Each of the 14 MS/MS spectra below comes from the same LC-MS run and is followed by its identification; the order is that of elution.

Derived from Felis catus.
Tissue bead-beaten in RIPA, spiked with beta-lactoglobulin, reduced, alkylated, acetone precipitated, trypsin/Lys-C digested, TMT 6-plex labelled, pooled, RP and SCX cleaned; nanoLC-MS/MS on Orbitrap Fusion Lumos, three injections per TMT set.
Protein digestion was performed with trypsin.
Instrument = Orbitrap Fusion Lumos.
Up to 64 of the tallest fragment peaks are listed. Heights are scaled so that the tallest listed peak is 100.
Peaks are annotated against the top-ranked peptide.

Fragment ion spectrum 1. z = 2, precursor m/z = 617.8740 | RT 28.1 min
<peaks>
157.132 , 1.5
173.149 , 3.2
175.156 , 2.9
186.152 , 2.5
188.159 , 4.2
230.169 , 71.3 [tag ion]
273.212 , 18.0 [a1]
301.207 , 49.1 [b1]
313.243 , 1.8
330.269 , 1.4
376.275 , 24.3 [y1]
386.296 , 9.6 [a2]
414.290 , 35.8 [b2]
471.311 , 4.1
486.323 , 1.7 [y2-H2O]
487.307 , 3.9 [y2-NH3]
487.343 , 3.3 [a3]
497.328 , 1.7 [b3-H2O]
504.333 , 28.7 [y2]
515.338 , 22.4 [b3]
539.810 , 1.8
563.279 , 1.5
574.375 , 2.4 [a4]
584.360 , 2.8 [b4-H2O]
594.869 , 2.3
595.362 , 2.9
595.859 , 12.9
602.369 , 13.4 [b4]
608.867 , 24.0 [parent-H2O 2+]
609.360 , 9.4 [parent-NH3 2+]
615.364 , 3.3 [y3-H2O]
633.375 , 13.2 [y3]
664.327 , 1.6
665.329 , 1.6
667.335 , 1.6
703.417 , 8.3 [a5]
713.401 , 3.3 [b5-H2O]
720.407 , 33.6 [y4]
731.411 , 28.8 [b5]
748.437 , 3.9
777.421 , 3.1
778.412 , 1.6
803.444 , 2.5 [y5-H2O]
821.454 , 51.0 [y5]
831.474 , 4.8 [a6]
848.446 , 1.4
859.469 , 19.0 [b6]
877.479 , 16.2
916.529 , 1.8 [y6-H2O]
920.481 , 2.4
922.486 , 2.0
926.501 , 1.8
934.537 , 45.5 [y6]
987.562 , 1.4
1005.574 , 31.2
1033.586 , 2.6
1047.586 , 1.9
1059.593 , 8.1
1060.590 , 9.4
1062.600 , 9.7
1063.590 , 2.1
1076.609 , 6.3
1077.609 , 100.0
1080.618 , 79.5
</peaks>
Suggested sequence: [TMT6plex]-ALTSEQK[TMT6plex] - confident
Formula: C48[13C]8H97N11[15N]2O17
Theoretical neutral mass: 1233.7334 Da
Matched intensity: 62%
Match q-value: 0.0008
Source protein: Fructose-bisphosphate aldolase (ALDOB, A0ABI7WN22)
Specificity: one end was not made by the enzyme

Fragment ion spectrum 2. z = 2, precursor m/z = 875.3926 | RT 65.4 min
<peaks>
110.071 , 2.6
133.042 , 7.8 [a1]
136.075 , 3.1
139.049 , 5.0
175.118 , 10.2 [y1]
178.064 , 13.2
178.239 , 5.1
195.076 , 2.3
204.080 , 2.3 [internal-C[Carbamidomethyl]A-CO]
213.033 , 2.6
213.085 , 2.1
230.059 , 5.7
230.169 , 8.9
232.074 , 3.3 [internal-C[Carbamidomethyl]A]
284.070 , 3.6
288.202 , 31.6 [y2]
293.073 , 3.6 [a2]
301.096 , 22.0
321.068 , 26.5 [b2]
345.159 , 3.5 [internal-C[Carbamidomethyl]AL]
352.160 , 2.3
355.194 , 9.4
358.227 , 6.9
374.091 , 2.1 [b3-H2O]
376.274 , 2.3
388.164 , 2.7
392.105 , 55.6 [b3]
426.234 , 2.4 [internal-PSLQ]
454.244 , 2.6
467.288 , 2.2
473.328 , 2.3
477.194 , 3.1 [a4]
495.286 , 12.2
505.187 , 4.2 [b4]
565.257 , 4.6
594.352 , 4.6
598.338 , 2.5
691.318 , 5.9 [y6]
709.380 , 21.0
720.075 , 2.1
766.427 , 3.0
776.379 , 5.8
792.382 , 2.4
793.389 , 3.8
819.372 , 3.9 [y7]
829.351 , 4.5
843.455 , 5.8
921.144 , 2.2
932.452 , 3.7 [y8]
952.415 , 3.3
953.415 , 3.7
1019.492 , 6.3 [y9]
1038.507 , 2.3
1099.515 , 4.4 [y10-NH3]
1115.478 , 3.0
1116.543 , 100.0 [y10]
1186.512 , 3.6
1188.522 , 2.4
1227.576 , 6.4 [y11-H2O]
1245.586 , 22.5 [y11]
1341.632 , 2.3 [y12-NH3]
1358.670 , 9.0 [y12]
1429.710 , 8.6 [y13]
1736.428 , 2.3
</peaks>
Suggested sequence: C[Carbamidomethyl]C[Carbamidomethyl]ALEPSLQGAC[Carbamidomethyl]DIR - confident
Formula: C69H116N22O25S3
Theoretical neutral mass: 1748.7644 Da
Matched intensity: 62%
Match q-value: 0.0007
Source protein: D-aspartate oxidase (DDO, A0ABI7VYI5)

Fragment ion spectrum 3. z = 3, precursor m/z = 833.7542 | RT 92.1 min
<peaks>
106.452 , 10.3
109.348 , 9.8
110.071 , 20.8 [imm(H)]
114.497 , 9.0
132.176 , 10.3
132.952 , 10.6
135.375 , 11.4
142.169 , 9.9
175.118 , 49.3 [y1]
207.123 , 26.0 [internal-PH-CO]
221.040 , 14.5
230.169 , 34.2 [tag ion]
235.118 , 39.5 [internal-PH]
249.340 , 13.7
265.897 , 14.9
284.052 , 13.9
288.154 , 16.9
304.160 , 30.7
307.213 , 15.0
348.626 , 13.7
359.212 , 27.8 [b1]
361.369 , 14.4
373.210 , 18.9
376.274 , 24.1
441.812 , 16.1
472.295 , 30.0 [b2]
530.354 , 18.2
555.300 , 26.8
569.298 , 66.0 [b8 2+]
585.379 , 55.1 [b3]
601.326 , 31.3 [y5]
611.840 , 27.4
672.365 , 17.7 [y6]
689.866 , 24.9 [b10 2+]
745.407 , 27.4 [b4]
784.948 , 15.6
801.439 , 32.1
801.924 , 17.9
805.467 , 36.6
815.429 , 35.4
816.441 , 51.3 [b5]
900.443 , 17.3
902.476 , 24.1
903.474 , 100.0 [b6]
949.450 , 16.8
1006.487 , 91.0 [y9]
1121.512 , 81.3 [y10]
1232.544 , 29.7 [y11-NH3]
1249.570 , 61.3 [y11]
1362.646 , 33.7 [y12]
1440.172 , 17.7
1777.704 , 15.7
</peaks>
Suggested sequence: [TMT6plex]-EIIC[Carbamidomethyl]ASPHIQN[Deamidated]GNYAPESIR - confident
Formula: C105[13C]4H172N29[15N]O35S
Theoretical neutral mass: 2498.2427 Da
Matched intensity: 61%
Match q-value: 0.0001
Source protein: Sushi domain-containing protein (CFH, A0ABI7ZF47)

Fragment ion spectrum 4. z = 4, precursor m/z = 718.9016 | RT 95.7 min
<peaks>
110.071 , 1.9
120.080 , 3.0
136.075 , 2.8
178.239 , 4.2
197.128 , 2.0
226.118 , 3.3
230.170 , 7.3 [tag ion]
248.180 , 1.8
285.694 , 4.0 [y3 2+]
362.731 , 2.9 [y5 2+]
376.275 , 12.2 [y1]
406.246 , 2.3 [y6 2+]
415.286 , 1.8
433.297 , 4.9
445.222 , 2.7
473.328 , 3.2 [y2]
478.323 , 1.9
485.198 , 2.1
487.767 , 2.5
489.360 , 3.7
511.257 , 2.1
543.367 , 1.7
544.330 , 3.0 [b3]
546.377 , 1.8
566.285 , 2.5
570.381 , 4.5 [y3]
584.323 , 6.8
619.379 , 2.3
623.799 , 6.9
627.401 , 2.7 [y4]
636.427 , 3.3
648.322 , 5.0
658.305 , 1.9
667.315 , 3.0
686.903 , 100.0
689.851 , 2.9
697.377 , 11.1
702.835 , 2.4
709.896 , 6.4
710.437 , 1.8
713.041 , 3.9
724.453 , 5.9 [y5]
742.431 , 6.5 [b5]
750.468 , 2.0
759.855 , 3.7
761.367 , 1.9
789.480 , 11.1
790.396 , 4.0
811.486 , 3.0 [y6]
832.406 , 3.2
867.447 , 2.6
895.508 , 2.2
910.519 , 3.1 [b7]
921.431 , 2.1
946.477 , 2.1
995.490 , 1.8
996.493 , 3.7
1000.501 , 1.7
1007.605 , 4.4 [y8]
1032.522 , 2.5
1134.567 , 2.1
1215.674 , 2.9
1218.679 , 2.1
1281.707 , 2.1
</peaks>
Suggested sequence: [TMT6plex]-NLSPTPASSSQGPSPQVPVSPGPPK[TMT6plex] picked at isotope +1 - probable
Formula: C121[13C]8H209N31[15N]2O40
Theoretical neutral mass: 2870.5544 Da
Matched intensity: 20%
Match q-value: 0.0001
Source protein: Endoplasmic reticulum junction formation protein lunapark (LNPK, A0ABI7Z4Z3)

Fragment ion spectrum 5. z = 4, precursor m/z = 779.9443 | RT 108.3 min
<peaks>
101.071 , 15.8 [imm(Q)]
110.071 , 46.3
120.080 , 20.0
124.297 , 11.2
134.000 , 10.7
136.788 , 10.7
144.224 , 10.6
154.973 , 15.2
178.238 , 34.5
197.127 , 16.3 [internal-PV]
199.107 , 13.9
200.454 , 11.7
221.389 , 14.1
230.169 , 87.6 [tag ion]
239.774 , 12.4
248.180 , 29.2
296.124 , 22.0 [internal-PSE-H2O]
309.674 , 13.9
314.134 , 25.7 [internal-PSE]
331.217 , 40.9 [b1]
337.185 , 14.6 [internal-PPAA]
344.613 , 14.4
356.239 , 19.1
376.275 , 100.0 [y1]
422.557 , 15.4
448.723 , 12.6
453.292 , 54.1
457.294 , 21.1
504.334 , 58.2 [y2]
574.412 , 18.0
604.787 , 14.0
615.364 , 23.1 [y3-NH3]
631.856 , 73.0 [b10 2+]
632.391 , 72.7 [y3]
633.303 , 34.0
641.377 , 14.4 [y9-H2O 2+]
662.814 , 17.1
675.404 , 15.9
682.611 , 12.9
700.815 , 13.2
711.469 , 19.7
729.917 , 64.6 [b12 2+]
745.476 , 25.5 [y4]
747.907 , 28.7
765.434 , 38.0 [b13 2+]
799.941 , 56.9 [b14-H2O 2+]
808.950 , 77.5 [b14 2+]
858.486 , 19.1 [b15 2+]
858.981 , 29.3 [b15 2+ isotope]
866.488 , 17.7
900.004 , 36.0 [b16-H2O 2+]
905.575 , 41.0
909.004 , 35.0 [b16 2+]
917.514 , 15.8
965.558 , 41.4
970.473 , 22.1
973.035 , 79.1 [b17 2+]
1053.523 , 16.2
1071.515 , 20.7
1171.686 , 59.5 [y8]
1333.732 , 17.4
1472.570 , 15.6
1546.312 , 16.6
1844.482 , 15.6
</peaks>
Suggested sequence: [TMT6plex]-TPPAANRPVEPVASVTQPSELLQQK[TMT6plex] picked at isotope +1 - confident
Formula: C132[13C]8H233N35[15N]2O42
Theoretical neutral mass: 3114.7443 Da
Matched intensity: 57%
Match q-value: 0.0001
Source protein: SEC24 homolog B, COPII coat complex component (SEC24B, A0ABI7Y130)

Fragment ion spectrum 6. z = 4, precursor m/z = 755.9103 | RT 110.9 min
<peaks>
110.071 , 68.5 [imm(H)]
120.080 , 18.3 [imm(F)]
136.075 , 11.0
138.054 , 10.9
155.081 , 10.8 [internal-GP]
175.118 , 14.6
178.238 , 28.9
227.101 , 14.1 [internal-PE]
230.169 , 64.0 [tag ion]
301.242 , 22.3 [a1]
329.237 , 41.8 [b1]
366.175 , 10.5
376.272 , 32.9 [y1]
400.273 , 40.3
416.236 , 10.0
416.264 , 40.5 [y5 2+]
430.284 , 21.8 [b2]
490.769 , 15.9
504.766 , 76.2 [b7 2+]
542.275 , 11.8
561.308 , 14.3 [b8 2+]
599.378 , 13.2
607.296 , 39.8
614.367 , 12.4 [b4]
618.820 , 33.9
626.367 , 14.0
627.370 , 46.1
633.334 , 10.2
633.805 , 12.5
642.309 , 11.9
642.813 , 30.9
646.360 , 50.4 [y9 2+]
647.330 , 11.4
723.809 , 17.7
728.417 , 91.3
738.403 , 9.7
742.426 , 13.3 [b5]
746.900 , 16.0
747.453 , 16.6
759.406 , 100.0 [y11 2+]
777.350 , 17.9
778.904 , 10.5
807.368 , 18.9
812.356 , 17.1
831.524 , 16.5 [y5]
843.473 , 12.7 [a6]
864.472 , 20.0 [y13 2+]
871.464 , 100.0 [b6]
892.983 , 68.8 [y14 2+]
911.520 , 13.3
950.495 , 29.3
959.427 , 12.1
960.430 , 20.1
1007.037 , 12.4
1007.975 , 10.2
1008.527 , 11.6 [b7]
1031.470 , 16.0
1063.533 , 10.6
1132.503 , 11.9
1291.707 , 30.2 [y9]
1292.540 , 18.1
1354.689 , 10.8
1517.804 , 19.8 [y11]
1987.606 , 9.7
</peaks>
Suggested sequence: [TMT6plex]-VTPSQEHLNGPLPEPFTN[Deamidated]GEIRK[TMT6plex] picked at isotope +1 - probable
Formula: C129[13C]8H217N33[15N]2O41
Theoretical neutral mass: 3018.6180 Da
Matched intensity: 53%
Source protein: Na(+)/H(+) exchange regulatory cofactor NHE-RF (SLC9A3R1, A0ABI8AF27)

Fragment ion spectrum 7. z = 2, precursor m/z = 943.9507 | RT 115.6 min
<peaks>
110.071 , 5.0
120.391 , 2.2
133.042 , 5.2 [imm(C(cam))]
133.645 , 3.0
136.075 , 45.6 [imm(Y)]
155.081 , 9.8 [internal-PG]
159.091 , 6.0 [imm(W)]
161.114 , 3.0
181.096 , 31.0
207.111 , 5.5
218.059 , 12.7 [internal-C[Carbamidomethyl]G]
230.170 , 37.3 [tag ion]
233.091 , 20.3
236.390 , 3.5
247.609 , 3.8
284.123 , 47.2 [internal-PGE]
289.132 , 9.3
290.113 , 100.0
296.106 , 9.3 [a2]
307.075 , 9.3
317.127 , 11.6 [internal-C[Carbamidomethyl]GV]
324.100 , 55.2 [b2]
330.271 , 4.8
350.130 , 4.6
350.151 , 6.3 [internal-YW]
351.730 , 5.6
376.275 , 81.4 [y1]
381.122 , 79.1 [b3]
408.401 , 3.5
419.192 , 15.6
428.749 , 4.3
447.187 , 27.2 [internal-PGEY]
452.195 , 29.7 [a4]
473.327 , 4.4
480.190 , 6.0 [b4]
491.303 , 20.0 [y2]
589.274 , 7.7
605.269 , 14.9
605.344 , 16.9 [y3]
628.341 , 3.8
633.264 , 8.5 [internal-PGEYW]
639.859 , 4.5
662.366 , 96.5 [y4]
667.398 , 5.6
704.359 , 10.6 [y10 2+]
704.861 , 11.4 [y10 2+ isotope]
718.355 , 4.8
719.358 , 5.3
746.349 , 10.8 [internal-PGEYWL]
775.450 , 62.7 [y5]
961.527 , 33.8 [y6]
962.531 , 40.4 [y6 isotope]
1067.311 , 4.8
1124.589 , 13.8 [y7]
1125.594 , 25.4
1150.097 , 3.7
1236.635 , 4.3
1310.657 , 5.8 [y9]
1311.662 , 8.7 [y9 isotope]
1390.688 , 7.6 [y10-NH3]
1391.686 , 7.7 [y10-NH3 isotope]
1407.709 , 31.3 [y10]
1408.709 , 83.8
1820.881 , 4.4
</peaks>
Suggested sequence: YC[Carbamidomethyl]GVPGEYWLGNDK[TMT6plex] - confident
Formula: C83[13C]4H124N19[15N]O25S
Theoretical neutral mass: 1885.8872 Da
Matched intensity: 68%
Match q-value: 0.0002
Source protein: Fibrinogen beta chain (FGB, A0ABI7Z0Z5)

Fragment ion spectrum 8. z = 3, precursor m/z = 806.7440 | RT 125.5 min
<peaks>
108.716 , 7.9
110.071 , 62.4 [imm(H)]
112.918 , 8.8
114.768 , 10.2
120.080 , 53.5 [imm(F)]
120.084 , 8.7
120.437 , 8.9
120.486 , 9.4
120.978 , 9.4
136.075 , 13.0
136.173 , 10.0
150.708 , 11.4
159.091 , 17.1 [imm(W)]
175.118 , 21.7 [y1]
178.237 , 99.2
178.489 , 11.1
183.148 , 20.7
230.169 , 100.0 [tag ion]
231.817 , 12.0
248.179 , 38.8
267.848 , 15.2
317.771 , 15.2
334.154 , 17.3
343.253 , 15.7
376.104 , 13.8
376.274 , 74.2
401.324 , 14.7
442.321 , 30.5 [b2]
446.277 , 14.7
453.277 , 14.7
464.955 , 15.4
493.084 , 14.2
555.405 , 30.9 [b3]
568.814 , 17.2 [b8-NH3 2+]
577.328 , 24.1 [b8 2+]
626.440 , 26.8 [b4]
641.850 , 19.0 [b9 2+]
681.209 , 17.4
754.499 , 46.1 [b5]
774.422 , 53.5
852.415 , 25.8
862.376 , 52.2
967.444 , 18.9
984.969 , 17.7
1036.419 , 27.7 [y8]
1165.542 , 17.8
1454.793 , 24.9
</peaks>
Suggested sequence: [TMT6plex]-VLIAQHFDEVWNSEAC[Carbamidomethyl]NR picked at isotope +1 - probable
Formula: C103[13C]4H162N29[15N]O32S
Theoretical neutral mass: 2416.1797 Da
Matched intensity: 39%
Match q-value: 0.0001
Source protein: ATP-dependent DNA helicase (RECQL, A0ABI7YQG4)

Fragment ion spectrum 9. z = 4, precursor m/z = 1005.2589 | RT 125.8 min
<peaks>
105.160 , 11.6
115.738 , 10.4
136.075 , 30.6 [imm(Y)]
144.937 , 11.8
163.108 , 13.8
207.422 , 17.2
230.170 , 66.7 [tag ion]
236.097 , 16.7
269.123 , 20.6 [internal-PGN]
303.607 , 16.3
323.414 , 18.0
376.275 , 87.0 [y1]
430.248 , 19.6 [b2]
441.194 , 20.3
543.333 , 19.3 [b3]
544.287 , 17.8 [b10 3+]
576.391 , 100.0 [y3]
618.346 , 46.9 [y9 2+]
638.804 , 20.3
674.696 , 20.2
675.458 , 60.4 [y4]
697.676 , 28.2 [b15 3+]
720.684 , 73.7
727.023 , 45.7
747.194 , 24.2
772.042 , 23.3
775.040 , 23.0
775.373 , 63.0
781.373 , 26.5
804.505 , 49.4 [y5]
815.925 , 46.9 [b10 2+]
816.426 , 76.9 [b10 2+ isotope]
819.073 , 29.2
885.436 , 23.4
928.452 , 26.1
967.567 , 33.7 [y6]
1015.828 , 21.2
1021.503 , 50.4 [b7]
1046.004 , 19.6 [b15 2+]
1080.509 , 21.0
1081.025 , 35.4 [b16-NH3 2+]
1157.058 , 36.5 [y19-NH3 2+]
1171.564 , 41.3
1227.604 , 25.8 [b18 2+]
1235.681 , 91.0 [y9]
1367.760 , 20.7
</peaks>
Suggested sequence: [TMT6plex]-AEITFDDHK[TMT6plex]N[Deamidated]GSC[Carbamidomethyl]GVSYIAQEPGNYEVSIK[TMT6plex] picked at isotope +1 - probable
Formula: C168[13C]12H277N40[15N]3O58S
Theoretical neutral mass: 4016.0082 Da
Matched intensity: 60%
Source protein: Calponin-homology (CH) domain-containing protein (FLNB, A0ABI7YC43)

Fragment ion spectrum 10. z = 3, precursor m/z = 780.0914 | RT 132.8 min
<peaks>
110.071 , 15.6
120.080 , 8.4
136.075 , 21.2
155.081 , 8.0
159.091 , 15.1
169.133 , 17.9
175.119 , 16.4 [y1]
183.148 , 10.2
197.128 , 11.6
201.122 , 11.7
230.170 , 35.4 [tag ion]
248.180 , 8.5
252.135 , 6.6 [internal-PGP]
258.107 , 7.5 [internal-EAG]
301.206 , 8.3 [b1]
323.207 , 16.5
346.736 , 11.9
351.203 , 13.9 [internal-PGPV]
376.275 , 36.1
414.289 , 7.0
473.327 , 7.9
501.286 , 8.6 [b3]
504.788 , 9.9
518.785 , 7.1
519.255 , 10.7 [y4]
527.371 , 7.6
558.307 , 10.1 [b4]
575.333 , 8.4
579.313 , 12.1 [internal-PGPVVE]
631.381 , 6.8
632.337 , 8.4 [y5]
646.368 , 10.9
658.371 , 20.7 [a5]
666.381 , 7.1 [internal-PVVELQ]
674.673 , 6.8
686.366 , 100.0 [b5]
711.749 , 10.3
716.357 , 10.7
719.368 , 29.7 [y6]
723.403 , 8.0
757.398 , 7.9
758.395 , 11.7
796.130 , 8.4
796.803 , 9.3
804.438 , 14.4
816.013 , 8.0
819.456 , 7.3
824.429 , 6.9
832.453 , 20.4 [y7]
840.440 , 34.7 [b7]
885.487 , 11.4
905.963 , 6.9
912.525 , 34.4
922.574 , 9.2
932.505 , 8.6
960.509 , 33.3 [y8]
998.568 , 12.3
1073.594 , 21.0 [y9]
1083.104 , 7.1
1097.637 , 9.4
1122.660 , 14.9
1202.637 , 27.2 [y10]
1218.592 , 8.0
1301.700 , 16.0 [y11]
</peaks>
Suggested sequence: [TMT6plex]-AEAGQPGPVVELQLSLSQER picked at isotope +1 - confident
Formula: C98[13C]4H170N27[15N]O34
Theoretical neutral mass: 2336.2539 Da
Matched intensity: 48%
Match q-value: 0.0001
Source protein: PDZ domain-containing protein (SYNPO2, A0ABI7XM53)

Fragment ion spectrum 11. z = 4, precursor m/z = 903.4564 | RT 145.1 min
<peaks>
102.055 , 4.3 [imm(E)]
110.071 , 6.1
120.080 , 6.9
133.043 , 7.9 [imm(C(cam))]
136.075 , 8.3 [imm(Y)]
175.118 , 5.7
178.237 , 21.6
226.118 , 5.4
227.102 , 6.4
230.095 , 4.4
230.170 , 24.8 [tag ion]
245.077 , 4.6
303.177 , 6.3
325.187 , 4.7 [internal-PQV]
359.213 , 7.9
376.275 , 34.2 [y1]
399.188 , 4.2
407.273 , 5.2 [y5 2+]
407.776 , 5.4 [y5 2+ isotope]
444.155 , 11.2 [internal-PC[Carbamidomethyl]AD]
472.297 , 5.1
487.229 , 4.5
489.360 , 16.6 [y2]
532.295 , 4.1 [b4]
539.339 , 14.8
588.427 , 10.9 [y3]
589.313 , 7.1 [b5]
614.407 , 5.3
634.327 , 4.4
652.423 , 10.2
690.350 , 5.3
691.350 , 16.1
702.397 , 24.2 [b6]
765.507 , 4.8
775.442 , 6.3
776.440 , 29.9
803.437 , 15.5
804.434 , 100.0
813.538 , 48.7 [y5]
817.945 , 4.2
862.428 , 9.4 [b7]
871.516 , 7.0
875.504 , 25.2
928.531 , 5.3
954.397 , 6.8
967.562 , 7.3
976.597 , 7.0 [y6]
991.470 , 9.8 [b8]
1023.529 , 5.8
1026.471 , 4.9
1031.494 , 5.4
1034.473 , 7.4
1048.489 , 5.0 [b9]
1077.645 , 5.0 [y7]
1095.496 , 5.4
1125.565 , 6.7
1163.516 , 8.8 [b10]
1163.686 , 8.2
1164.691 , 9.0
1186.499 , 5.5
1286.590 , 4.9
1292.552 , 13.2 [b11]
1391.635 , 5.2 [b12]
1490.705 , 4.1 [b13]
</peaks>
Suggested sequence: [TMT6plex]-ASGSGLC[Carbamidomethyl]EGDEVVSINGNPC[Carbamidomethyl]ADLTYPQVIK[TMT6plex] picked at isotope +2 - probable
Formula: C148[13C]8H252N38[15N]2O53S2
Theoretical neutral mass: 3607.7904 Da
Matched intensity: 40%
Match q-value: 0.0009
Source protein: PDZ domain-containing protein (SYNPO2, A0ABI7XM53)

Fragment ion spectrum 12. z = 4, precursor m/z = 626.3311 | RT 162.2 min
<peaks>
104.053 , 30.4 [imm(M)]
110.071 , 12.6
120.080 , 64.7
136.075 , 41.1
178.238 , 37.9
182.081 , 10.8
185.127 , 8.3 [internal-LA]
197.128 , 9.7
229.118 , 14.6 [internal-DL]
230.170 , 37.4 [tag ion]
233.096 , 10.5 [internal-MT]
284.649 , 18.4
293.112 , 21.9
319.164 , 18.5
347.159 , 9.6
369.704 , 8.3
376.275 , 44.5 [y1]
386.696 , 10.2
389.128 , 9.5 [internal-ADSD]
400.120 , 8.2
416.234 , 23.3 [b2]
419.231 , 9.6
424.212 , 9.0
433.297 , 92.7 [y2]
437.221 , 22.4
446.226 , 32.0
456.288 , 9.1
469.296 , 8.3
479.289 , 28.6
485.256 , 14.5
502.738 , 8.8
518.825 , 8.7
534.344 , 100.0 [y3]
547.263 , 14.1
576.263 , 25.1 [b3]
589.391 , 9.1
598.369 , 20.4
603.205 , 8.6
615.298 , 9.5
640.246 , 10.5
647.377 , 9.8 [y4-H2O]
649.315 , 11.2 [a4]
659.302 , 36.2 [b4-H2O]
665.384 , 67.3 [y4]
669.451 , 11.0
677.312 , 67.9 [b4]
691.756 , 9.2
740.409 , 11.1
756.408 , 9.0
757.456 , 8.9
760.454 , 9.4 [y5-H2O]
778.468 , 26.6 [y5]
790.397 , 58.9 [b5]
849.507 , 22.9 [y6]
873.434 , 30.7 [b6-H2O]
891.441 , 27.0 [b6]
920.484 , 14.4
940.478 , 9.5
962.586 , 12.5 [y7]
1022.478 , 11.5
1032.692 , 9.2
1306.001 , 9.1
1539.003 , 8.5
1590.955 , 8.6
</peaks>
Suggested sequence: [TMT6plex]-ADC[Carbamidomethyl]TITM[Oxidation]ADSDLLALMTGK[TMT6plex] picked at isotope +1 - probable
Formula: C99[13C]8H183N23[15N]2O36S3
Theoretical neutral mass: 2500.2629 Da
Matched intensity: 56%
Source protein: Sterol carrier protein 2 (SCP2, A0ABI7ZBT2)

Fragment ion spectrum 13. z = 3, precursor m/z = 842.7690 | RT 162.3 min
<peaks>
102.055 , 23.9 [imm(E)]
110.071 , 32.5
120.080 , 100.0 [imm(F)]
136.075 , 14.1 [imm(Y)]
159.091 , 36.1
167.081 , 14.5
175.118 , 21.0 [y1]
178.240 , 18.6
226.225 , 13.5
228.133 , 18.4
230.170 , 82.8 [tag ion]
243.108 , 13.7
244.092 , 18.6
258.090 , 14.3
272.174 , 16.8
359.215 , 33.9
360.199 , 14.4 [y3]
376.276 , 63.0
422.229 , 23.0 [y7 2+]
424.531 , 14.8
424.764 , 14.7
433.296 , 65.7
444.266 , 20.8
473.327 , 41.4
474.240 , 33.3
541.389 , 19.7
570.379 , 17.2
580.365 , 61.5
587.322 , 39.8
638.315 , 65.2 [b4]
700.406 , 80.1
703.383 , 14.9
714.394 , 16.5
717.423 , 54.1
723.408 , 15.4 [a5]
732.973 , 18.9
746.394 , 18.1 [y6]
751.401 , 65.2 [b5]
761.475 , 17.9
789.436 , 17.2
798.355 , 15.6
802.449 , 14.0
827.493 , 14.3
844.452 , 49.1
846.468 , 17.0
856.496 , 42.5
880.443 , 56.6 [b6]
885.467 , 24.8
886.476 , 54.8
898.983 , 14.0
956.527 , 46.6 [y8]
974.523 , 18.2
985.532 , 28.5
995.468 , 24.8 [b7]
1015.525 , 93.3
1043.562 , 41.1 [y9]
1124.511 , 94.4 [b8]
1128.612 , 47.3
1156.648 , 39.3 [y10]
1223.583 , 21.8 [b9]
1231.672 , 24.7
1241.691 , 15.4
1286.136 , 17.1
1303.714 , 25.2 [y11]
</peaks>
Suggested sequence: [TMT6plex]-GMYGIEN[Deamidated]EVFLSLPC[Carbamidomethyl]ILNAR - confident
Formula: C110[13C]4H181N26[15N]O33S2
Theoretical neutral mass: 2525.2861 Da
Matched intensity: 37%
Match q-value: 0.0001
Source protein: L-lactate dehydrogenase (LDHB, A0ABI7YQD8)

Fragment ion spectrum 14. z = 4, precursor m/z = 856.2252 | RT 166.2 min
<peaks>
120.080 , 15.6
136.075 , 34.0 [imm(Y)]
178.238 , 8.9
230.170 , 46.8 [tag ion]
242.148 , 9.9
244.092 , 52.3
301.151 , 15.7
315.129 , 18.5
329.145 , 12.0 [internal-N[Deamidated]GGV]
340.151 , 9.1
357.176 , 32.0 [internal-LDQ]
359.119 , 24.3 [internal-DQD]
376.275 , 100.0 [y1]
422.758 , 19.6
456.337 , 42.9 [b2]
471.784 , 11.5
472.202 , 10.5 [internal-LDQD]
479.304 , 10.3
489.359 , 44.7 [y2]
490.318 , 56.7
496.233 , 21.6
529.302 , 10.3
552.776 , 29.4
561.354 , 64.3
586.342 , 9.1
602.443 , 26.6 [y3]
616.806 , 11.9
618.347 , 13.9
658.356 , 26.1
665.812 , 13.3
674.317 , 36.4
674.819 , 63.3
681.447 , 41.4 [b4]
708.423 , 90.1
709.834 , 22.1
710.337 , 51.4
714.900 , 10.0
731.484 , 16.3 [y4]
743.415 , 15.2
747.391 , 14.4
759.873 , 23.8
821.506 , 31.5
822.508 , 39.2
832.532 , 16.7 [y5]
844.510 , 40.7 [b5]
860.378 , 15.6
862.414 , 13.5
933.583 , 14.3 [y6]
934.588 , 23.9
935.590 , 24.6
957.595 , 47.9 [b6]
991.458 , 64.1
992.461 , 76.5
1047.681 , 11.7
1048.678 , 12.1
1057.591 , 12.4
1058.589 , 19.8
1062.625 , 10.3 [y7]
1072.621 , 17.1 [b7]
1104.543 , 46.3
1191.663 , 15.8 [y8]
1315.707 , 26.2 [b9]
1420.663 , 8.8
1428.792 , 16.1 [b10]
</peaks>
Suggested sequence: [TMT6plex]-LLPQYLDQDLYVVIN[Deamidated]GGVEETTELLK[TMT6plex] - probable
Formula: C151[13C]8H255N31[15N]2O49
Theoretical neutral mass: 3420.8686 Da
Matched intensity: 36%
Source protein: Aldehyde dehydrogenase (ALDH3A2, A0ABI7XY13)